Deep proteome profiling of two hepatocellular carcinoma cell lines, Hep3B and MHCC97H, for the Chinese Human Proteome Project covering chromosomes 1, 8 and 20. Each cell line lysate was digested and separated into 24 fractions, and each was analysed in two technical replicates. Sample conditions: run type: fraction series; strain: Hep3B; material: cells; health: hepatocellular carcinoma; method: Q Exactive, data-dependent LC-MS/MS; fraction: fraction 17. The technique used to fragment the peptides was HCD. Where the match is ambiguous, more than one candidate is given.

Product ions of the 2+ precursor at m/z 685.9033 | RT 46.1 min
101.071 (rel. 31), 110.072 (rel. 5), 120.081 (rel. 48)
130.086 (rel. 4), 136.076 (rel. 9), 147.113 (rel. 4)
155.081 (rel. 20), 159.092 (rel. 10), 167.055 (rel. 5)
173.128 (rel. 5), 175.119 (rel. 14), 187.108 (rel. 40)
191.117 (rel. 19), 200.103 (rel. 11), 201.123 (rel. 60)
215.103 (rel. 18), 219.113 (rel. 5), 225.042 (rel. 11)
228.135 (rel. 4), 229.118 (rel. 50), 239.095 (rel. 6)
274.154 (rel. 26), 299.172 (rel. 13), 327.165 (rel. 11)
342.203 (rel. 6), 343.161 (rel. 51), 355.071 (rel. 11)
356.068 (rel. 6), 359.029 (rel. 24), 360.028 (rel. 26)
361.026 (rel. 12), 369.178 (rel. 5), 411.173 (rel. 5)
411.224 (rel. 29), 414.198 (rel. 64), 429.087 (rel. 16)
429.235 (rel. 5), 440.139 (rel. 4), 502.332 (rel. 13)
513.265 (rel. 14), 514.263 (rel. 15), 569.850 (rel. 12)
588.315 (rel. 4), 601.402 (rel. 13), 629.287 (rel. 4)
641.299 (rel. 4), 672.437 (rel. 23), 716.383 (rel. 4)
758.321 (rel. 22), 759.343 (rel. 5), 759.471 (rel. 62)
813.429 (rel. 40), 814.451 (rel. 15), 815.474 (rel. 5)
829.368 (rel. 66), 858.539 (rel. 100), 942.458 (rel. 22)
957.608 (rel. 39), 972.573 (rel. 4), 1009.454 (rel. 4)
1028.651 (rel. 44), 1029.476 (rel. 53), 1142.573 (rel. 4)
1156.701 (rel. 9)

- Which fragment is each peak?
  175.119 (y1), 502.332 (y4), 601.402 (y5), 672.437 (y6), 759.471 (y7), 858.539 (y8), 957.608 (y9), 1028.651 (y10), 1156.701 (y11), 215.103 (b2), 343.161 (b3), 414.198 (b4), 513.265 (b5), 569.850 (y11-H2O++), 187.108 (a2), 299.172 (internal VQA), 101.071 (immonium Q)

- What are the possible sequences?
  DVQAVVSAVTLLR (confident)